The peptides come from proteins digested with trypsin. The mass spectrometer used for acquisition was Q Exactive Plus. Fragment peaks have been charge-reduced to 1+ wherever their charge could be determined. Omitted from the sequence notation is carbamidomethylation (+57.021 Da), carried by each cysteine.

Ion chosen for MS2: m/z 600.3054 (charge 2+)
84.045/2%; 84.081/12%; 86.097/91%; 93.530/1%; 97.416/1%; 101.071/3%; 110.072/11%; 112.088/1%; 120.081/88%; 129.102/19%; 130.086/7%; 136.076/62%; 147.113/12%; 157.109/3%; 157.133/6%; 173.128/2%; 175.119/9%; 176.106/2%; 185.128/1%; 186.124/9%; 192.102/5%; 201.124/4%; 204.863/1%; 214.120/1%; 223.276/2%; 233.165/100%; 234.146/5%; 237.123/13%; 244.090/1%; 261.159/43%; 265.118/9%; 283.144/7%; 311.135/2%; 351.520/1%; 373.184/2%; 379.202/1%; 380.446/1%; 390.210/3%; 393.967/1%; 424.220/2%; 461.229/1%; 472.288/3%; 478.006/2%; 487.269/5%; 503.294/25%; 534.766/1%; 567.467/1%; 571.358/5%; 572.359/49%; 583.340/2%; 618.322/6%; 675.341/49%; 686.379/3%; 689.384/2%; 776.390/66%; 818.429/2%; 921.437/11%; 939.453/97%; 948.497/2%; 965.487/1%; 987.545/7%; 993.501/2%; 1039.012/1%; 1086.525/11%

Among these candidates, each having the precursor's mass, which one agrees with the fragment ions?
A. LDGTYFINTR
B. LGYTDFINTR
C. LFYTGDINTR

C = LFYTGDINTR. b and y ions matched: 4 for A, 4 for B and 10 for C.

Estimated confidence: secure, 99%
Peak annotations:
86.10 immonium L/I
112.09 immonium R-NH3
120.08 immonium F
136.08 immonium Y
157.11 y(1)-H2O
175.12 y(1)
233.17 a(2)
237.12 internal YT-CO
261.16 b(2)
265.12 internal YT
373.18 y(3)-NH3
390.21 y(3)
424.22 b(3)
461.23 y(8)-H2O++
503.29 y(4)
618.32 y(5)
675.34 y(6)
776.39 y(7)
921.44 y(8)-H2O
939.45 y(8)
1086.53 y(9)